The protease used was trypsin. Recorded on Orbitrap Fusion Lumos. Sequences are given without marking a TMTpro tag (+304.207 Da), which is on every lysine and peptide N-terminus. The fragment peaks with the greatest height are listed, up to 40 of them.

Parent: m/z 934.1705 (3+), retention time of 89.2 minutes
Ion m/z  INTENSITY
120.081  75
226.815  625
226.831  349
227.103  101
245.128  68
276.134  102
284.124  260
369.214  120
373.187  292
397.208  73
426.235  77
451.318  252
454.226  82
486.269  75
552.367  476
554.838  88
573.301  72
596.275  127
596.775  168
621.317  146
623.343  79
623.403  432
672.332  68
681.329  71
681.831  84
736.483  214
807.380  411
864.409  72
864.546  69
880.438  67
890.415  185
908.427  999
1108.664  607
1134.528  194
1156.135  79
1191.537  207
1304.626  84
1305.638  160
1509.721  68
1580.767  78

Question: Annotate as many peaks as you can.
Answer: [(451.318, "y1 +K"), (552.367, "y2 +T"), (623.403, "y3 +A"), (736.483, "y4 +L"), (864.546, "y5 +Q"), (1108.664, "y7 +PF"), (554.838, "y7(2+)"), (621.317, "b3 +SND"), (807.380, "b5 +GE"), (908.427, "b6 +T"), (1134.528, "b8 +PE"), (1191.537, "b9 +G"), (1304.626, "b10 +I"), (890.415, "b6-H2O"), (227.103, "int. PE"), (245.128, "int. PF"), (276.134, "int. FQ"), (284.124, "int. PEG"), (373.187, "int. PFQ"), (397.208, "int. PEGI"), (454.226, "int. PEGIG"), (486.269, "int. IPFQ"), (120.081, "imm(F)")]

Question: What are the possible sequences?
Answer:
1. SNDGETPEGIGFAIPFQLATK | 0.99

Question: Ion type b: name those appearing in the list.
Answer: b3, b5, b6, b8, b9 and b10.

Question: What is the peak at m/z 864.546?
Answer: Ion: y5. m/z: 864.546. Corresponds to the last 5 residues (QLATK), charge 1+.

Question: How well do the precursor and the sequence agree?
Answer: The calculated m/z is 934.1719, so the error is -1.5 ppm.